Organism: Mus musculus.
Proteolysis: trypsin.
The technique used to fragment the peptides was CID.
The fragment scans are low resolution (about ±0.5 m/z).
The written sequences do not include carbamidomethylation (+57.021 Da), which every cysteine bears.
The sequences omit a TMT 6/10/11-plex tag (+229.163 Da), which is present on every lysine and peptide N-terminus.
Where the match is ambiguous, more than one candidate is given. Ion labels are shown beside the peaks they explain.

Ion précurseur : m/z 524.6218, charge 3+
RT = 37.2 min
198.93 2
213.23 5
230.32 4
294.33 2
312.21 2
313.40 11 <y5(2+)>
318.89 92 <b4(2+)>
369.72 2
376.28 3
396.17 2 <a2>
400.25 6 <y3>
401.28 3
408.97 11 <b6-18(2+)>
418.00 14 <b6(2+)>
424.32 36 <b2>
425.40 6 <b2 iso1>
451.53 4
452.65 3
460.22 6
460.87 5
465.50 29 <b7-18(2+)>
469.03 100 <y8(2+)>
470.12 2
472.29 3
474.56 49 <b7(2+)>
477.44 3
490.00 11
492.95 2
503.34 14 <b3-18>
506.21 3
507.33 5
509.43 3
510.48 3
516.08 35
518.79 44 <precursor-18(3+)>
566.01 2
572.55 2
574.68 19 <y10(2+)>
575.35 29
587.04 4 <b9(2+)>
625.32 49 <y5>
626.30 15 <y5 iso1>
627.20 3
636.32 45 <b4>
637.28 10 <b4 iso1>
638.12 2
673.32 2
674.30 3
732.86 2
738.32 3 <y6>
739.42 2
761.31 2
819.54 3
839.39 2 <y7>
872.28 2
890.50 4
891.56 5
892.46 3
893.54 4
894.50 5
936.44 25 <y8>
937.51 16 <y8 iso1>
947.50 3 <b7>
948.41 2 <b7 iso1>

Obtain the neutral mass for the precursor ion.
Using (m/z − 1.00728) × 3, the mass is 1570.844 Da.

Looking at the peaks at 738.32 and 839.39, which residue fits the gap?
A difference of 101.07 is observed; it matches threonine (T), residue mass 101.05.

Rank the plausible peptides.
1. GHPDPTLPQPQR (confident)

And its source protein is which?
Palmitoyl thioesterase CPT1C (Cpt1c, Q8BGD5), residues 502 to 513.